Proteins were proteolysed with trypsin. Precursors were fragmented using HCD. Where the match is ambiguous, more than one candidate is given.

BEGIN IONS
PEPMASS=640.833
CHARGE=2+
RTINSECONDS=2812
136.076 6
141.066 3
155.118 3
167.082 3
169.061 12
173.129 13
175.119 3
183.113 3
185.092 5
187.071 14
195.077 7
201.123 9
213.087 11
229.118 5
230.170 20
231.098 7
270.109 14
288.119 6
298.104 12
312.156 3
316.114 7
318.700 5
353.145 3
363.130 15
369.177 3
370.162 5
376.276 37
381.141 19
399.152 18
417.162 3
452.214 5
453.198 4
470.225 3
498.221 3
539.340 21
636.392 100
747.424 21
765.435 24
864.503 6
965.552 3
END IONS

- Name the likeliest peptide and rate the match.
  EGETVEPYK[+229.1629]
Assignment confidence: very strong, 99%
Next best: n/a

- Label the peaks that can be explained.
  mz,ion
376.276,y1
539.340,y2
636.392,y3
765.435,y4
864.503,y5
965.552,y6
187.071,b2
316.114,b3
417.162,b4
747.424,y4-H2O
169.061,b2-H2O
298.104,b3-H2O
399.152,b4-H2O
498.221,b5-H2O
288.119,a3
173.129,internal-TV-CO
183.113,internal-TV-H2O
201.123,internal-TV
213.087,internal-ET-H2O
229.118,internal-VE
231.098,internal-ET
136.076,immonium Y
230.170,whole tag